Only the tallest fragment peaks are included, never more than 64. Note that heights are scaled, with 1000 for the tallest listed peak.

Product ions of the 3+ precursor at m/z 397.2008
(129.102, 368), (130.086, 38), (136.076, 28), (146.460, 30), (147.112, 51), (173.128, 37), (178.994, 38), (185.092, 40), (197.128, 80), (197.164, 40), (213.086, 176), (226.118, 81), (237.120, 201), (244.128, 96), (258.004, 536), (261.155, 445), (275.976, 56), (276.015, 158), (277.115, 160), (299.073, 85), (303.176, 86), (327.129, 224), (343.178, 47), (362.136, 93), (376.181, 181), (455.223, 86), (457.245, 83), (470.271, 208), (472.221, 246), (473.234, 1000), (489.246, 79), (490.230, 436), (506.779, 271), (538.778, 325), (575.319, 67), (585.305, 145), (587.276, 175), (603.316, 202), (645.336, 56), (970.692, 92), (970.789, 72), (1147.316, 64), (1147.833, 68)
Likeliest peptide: KTMEINPDNK (confidence 99%)
Molecular formula: C49H84N14O18S; Error: -0.3 ppm; Backbone bonds with an ion: 6 of 9; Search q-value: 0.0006; From protein: Heat shock protein 90 (SS50377_11929, V6LTH4); Protein positions: 604-613; Protein's organism: Spironucleus salmonicida; Residues the ladder does not order: K1-E4
Interpreted peaks:
(129.102, 368) y1-H2O, (130.086, 38) y1-NH3, (136.076, 28) ?, (146.460, 30) ?, (147.112, 51) y1, (173.128, 37) ?, (178.994, 38) ?, (185.092, 40) internal PD-CO, (197.128, 80) ?, (197.164, 40) ?, (213.086, 176) internal PD, (226.118, 81) ?, (237.120, 201) y4^2, (244.128, 96) y2-NH3, (258.004, 536) ?, (261.155, 445) y2, (275.976, 56) ?, (276.015, 158) ?, (277.115, 160) ?, (299.073, 85) ?, (303.176, 86) ?, (327.129, 224) internal NPD, (343.178, 47) b3-H2O, (362.136, 93) internal TME, (376.181, 181) y3, (455.223, 86) y4-H2O, (457.245, 83) ?, (470.271, 208) ?, (472.221, 246) b4-H2O, (473.234, 1000) y4, (489.246, 79) ?, (490.230, 436) b4, (506.779, 271) ?, (538.778, 325) ?, (575.319, 67) a5, (585.305, 145) b5-H2O, (587.276, 175) y5, (603.316, 202) b5, (645.336, 56) ?, (970.692, 92) ?, (970.789, 72) ?, (1147.316, 64) ?, (1147.833, 68) ?

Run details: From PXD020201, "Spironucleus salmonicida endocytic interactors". Sample: Spironucleus salmonicida. Digest: trypsin. Acquisition instrument: Orbitrap Fusion Lumos.